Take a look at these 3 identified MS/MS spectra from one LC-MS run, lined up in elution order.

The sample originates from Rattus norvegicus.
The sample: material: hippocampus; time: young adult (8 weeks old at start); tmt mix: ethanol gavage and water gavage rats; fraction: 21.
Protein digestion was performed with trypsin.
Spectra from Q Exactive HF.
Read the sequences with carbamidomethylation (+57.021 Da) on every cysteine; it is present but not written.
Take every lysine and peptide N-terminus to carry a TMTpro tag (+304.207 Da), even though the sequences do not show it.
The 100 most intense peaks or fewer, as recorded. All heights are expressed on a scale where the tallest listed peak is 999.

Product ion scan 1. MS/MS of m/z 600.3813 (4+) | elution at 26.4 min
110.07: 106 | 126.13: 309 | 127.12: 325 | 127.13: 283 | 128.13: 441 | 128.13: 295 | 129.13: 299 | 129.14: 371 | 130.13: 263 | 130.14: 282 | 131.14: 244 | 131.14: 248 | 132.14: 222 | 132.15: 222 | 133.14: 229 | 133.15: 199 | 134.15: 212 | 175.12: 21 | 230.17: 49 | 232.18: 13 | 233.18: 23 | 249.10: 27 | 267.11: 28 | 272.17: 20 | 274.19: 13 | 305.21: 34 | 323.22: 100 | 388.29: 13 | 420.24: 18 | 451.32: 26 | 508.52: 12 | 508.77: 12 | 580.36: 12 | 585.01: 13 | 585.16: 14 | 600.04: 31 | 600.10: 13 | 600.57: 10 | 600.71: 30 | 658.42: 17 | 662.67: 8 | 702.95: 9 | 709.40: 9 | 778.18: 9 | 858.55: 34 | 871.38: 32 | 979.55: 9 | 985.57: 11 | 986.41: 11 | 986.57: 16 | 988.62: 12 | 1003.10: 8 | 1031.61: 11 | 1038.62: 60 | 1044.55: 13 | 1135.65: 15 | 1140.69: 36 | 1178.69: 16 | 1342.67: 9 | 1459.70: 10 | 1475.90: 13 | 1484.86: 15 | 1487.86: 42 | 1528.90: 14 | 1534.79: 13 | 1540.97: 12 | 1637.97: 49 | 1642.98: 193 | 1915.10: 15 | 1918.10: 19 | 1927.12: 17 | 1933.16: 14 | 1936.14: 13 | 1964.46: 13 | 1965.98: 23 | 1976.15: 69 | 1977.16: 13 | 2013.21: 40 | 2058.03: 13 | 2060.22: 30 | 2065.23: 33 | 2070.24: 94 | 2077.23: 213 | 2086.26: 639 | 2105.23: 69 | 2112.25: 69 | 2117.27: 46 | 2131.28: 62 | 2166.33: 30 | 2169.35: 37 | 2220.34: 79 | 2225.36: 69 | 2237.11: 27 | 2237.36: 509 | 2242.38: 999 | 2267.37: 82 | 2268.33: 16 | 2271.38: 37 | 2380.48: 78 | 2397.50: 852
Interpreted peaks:
m/z 175.12: y1 +R
m/z 272.17: y2 +P
m/z 858.55: y5 +PGK
m/z 702.95: y7^2 +NK
m/z 1540.97: b5
m/z 305.21: whole tag
m/z 126.13: tag reporter
m/z 127.12: tag reporter
m/z 127.13: tag reporter
m/z 128.13: tag reporter
m/z 128.13: tag reporter
m/z 129.13: tag reporter
m/z 129.14: tag reporter
m/z 130.13: tag reporter
m/z 130.14: tag reporter
m/z 131.14: tag reporter
m/z 131.14: tag reporter
m/z 132.14: tag reporter
m/z 132.15: tag reporter
m/z 133.14: tag reporter
m/z 133.15: tag reporter
m/z 134.15: tag reporter
Rank 1: QKENKPGKPR (prob. 0.90)
Intensity explained: 45%; Bond coverage: 4 of 9

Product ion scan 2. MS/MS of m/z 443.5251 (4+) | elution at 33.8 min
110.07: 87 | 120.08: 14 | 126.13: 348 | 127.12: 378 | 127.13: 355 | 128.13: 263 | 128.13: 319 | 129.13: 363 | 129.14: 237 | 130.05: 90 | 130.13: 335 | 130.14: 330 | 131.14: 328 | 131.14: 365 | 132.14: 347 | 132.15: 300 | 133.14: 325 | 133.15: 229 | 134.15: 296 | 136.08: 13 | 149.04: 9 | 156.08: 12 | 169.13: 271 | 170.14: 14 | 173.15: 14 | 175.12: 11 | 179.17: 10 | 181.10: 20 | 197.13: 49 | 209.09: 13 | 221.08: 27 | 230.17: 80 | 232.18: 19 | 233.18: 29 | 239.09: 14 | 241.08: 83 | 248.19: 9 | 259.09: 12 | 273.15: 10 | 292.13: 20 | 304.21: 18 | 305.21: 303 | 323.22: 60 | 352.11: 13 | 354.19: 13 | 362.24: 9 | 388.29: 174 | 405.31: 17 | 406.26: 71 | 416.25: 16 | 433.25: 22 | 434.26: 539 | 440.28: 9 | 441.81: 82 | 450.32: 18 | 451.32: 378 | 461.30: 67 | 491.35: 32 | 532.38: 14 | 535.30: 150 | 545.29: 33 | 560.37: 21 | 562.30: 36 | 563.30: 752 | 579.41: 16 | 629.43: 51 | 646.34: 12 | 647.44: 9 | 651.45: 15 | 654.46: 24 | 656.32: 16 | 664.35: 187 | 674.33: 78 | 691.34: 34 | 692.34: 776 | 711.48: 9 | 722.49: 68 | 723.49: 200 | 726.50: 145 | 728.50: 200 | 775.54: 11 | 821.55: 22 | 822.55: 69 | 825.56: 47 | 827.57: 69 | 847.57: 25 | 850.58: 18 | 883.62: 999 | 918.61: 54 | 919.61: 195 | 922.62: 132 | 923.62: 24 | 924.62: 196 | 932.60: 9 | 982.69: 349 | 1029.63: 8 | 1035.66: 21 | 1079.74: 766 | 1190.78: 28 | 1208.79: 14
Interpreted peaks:
m/z 451.32: y1 +K
m/z 883.62: y2 +K
m/z 982.69: y3 +V
m/z 1079.74: y4 +P
m/z 1208.79: y5 +E
m/z 434.26: b1 +E
m/z 563.30: b2 +E
m/z 692.34: b3 +E
m/z 1190.78: y5-H2O
m/z 545.29: b2-H2O
m/z 674.33: b3-H2O
m/z 406.26: a1
m/z 535.30: a2
m/z 664.35: a3
m/z 169.13: int. PV-CO
m/z 197.13: int. PV
m/z 241.08: int. EE-H2O
m/z 259.09: int. EE
m/z 532.38: int. VK
m/z 629.43: int. PVK
m/z 305.21: whole tag
m/z 126.13: tag reporter
m/z 127.12: tag reporter
m/z 127.13: tag reporter
m/z 128.13: tag reporter
m/z 128.13: tag reporter
m/z 129.13: tag reporter
m/z 129.14: tag reporter
m/z 130.13: tag reporter
m/z 130.14: tag reporter
m/z 131.14: tag reporter
m/z 131.14: tag reporter
m/z 132.14: tag reporter
m/z 132.15: tag reporter
m/z 133.14: tag reporter
m/z 133.15: tag reporter
m/z 134.15: tag reporter
m/z 170.14: int. PV-CO M+1
Rank 1: EEEPVKK (prob. 0.99)
Intensity explained: 80%; Bond coverage: 6 of 6

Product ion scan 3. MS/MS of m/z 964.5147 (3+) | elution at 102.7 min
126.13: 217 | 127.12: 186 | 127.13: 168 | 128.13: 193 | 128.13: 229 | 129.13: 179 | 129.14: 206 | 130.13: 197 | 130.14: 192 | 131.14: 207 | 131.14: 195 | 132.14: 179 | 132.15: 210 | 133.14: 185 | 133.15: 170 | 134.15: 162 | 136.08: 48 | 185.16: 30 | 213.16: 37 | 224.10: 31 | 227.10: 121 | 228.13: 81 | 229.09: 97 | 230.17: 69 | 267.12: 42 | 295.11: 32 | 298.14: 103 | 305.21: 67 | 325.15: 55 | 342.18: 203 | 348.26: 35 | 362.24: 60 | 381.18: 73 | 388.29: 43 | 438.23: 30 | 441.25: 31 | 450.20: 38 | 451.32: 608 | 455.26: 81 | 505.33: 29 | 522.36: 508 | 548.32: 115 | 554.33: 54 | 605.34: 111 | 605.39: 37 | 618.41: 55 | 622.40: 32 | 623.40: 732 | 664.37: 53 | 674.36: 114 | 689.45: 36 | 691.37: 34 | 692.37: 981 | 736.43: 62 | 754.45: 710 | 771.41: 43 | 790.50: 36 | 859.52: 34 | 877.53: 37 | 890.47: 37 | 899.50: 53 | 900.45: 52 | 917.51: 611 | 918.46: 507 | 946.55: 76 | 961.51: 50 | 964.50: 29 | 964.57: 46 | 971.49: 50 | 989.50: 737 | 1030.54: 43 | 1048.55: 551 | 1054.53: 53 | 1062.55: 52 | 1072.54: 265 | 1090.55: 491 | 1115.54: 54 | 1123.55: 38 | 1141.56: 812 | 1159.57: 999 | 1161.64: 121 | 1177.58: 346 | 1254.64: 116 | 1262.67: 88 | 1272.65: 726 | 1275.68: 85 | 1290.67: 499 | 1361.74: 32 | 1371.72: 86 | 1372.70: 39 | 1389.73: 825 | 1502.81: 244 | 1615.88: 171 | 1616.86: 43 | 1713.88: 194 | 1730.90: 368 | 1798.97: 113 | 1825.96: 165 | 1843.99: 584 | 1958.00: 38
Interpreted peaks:
m/z 451.32: y1 +K
m/z 522.36: y2 +A
m/z 623.40: y3 +T
m/z 754.45: y4 +M
m/z 917.51: y5 +Y
m/z 1048.55: y6 +M
m/z 1161.64: y7 +L
m/z 1275.68: y8 +N
m/z 362.24: b1 +G
m/z 548.32: b2 +W
m/z 605.34: b3 +G
m/z 692.37: b4 +S
m/z 918.46: b6 +PE
m/z 989.50: b7 +A
m/z 1090.55: b8 +T
m/z 1177.58: b9 +S
m/z 1290.67: b10 +L
m/z 1389.73: b11 +V
m/z 1502.81: b12 +L
m/z 1730.90: b14 +NN
m/z 1843.99: b15 +L
m/z 505.33: y2-NH3
m/z 605.39: y3-H2O
m/z 736.43: y4-H2O
m/z 899.50: y5-H2O
m/z 1030.54: y6-H2O
m/z 1372.70: y9-NH3
m/z 674.36: b4-H2O
m/z 771.41: b5-H2O
m/z 900.45: b6-H2O
m/z 971.49: b7-H2O
m/z 1072.54: b8-H2O
m/z 1159.57: b9-H2O
m/z 1272.65: b10-H2O
m/z 1371.72: b11-H2O
m/z 1713.88: b14-NH3
m/z 1825.96: b15-H2O
m/z 1958.00: b16-NH3
m/z 664.37: a4
m/z 890.47: a6
m/z 961.51: a7
m/z 1062.55: a8
m/z 1262.67: a10
m/z 1361.74: a11
m/z 185.16: int. LV-CO
m/z 213.16: int. LV
m/z 227.10: int. PE
m/z 228.13: int. LN
m/z 229.09: int. NN
m/z 267.12: int. MY-CO
m/z 295.11: int. MY
m/z 298.14: int. PEA
m/z 342.18: int. LNN
m/z 441.25: int. VLNN
m/z 455.26: int. LNNL
m/z 136.08: imm Y
m/z 305.21: whole tag
m/z 126.13: tag reporter
m/z 127.12: tag reporter
m/z 127.13: tag reporter
m/z 128.13: tag reporter
m/z 128.13: tag reporter
m/z 129.13: tag reporter
m/z 129.14: tag reporter
m/z 130.13: tag reporter
m/z 130.14: tag reporter
m/z 131.14: tag reporter
m/z 131.14: tag reporter
m/z 132.14: tag reporter
m/z 132.15: tag reporter
m/z 133.14: tag reporter
m/z 133.15: tag reporter
m/z 134.15: tag reporter
Rank 1: GWGSPEATSLVLNNLMYMTAK (prob. 0.99)
Intensity explained: 88%; Bond coverage: 19 of 20; Protein's organism: Rattus norvegicus